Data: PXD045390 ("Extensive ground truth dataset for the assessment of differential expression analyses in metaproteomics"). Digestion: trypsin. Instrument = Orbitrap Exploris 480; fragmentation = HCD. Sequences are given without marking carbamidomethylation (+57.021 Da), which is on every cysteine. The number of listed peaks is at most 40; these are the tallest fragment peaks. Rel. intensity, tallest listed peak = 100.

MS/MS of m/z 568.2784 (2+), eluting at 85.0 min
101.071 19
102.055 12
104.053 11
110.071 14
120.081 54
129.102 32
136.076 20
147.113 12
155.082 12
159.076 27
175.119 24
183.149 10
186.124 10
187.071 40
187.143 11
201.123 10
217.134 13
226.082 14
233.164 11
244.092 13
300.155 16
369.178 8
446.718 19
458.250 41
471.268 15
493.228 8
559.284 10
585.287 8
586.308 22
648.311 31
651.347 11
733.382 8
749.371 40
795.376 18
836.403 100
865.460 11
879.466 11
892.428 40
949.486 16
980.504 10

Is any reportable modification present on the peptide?
None.

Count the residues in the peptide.
9 amino acid residues.

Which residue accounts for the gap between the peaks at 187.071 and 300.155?
The gap comes to 113.084. The residue that fits is leucine or isoleucine (L/I), residue mass 113.084.

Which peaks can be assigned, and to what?
imm(Q): 101.071
imm(Y): 136.076
a2: 159.076
y1: 175.119
b2: 187.071
LS internal: 201.123
b3: 300.155
b4-H2O: 369.178
y3: 458.250
y4: 586.308
y5: 749.371
y6: 836.403
y7: 949.486

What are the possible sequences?
DALSYQPWR - 99%

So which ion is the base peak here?
That's y6 at m/z 836.403, in other words the last 6 residues (SYQPWR), charge 1+.

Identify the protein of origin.
Replication protein A (repAp11, Q1M736, Rhizobium johnstonii), residues 103 to 111; it is shared, with other genes numbering 6.

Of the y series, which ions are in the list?
y1, y3, y4, y5, y6 and y7.

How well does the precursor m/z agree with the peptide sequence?
Theory gives m/z 568.2802; the error is then -3.1 ppm.